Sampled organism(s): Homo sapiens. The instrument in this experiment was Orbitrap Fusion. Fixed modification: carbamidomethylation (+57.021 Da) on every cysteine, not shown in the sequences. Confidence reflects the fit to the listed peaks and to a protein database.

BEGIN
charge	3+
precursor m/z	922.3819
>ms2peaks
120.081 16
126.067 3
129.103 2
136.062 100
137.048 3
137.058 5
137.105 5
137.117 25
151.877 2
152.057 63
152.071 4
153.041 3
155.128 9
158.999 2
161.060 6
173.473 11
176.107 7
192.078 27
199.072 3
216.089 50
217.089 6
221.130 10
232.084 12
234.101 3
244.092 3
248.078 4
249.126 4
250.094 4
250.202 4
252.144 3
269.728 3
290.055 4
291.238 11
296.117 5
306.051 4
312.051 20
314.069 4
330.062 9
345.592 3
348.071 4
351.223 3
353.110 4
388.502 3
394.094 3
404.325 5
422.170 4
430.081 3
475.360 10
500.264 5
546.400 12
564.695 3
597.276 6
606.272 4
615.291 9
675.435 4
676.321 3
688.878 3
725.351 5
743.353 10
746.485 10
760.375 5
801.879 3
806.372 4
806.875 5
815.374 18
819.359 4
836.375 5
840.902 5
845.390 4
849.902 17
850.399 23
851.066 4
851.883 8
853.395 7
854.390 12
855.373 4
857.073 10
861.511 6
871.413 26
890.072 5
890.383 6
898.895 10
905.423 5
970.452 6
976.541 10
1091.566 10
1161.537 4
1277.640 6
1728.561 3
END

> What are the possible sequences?
FTDK[Label:13C(6)15N(2)]DQQPS[Phospho]GS[Phospho]EGEDDDAEAALK[Label:13C(6)15N(2)]K[Label:13C(6)15N(2)], 99%

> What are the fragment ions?
120.081	immonium F
137.117	y(1)-H2O
155.128	y(1)
221.130	a(2)
249.126	b(2)
291.238	y(2)
404.325	y(3)
475.360	y(4)
500.264	b(4)
546.400	y(5)
597.276	b(5)-H2O
615.291	b(5)
675.435	y(6)
725.351	b(6)-H2O
743.353	b(6)
746.485	y(7)
853.395	b(7)-H2O
854.390	b(7)-NH3
861.511	y(8)
871.413	b(7)
898.895	y(17)-H3PO4^2+
976.541	y(9)
1091.566	y(10)
1277.640	y(12)

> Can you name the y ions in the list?
y1, y2, y3, y4, y5, y6, y7, y8, y9, y10 and y12.

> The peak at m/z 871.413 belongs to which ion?
m/z 871.413 corresponds to b(7), i.e. the first 7 residues (FTDKDQQ), charge 1+.

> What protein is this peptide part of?
THUMP domain-containing protein 1 (THUMPD1, Q9NXG2), residues 78 to 101.